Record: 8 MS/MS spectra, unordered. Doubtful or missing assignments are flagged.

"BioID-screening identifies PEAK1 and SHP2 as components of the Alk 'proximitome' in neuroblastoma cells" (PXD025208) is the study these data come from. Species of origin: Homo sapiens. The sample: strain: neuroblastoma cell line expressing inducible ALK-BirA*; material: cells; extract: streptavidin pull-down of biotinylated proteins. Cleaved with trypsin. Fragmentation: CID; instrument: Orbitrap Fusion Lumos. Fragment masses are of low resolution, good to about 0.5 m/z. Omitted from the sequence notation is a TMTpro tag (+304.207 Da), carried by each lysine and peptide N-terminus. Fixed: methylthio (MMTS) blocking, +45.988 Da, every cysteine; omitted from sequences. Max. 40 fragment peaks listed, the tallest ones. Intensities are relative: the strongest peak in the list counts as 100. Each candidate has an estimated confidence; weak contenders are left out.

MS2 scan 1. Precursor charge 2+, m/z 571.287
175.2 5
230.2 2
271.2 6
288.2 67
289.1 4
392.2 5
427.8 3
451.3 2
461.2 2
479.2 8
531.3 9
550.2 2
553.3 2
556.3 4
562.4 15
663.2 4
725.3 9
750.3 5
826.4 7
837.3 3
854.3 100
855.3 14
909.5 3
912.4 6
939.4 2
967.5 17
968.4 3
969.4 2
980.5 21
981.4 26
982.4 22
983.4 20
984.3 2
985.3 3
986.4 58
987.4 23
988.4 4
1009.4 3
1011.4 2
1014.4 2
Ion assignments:
- y1+, 175.2
- y2-NH3+, 271.2
- y2+, 288.2
- b1+, 392.2
- a2+, 451.3
- b2-H2O+, 461.2
- b2+, 479.2
- precursor-H2O++, 562.4
- y5+, 663.2
- b4+, 725.3
- y6+, 750.3
- a5+, 826.4
- b5-NH3+, 837.3
- b5+, 854.3
- b5+ M+1, 855.3
- b6+, 967.5
- b6+ M+1, 968.4
Rank 1: SSPCELR
Certainty: 0.75
Alternatives: something else - 0.25

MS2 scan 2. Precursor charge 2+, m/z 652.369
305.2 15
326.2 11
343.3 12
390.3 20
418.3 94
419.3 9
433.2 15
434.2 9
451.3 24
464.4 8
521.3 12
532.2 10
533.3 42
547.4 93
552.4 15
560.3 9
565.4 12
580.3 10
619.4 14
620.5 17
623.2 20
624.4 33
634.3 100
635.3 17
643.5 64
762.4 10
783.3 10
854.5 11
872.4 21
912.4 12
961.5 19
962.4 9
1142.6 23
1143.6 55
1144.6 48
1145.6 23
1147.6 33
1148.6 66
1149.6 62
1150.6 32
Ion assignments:
- y3-NH3+, 326.2
- y3+, 343.3
- b2+, 521.3
- precursor-H2O++, 643.5
- b5+, 762.4
- y9+, 783.3
- b7-H2O+, 872.4
- y10+, 912.4
- b8+, 961.5
- b8+ M+1, 962.4
Rank 1: SEAGLAGAPAR
Certainty: 0.50
Alternatives: something else - 0.50

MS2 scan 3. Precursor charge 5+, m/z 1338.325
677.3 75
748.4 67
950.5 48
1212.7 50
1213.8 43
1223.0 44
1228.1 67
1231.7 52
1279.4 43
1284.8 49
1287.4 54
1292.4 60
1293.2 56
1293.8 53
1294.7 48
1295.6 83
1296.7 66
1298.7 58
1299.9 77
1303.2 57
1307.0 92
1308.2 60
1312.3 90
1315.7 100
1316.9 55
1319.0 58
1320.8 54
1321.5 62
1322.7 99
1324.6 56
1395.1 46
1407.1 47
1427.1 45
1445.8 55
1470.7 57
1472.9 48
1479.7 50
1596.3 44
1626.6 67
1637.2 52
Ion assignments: nothing assigned
Rank 1: no confident match

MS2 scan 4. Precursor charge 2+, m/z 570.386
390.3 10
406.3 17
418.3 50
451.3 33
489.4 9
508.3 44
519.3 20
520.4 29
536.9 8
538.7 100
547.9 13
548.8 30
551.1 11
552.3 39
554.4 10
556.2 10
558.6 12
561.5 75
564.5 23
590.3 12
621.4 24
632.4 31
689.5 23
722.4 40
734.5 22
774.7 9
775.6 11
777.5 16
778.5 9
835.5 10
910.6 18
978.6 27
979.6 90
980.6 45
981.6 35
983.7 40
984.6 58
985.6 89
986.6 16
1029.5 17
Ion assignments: nothing assigned
Rank 1: unidentified

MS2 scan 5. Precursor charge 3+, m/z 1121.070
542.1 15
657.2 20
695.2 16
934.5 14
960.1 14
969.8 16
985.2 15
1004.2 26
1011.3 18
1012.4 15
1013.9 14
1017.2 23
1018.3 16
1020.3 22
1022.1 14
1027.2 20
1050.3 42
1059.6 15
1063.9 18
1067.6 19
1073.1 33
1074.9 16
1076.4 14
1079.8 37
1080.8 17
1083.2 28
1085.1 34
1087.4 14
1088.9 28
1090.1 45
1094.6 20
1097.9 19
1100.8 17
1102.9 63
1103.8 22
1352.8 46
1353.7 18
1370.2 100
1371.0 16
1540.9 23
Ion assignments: nothing assigned
Rank 1: unknown

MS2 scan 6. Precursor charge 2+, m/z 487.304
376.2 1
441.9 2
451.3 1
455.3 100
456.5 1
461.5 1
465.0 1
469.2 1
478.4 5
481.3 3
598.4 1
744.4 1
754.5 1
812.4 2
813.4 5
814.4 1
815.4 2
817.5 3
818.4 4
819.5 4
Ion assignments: nothing assigned
Rank 1: no reliable match

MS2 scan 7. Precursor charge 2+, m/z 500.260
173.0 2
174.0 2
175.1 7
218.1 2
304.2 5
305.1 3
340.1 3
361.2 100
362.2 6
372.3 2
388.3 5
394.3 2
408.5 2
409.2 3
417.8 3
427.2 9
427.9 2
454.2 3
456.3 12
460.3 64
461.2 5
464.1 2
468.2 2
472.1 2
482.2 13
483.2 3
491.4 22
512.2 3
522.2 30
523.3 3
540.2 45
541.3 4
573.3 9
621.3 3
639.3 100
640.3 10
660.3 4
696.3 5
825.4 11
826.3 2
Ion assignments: nothing assigned
Rank 1: none found

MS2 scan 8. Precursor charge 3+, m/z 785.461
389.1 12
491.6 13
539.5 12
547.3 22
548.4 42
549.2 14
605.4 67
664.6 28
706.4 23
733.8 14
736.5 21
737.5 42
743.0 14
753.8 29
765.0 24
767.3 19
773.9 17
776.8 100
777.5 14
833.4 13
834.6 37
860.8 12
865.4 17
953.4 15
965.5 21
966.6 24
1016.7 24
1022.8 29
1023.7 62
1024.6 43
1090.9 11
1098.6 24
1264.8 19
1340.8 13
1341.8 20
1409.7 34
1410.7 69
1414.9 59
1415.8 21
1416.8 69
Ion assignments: nothing assigned
Rank 1: no confident match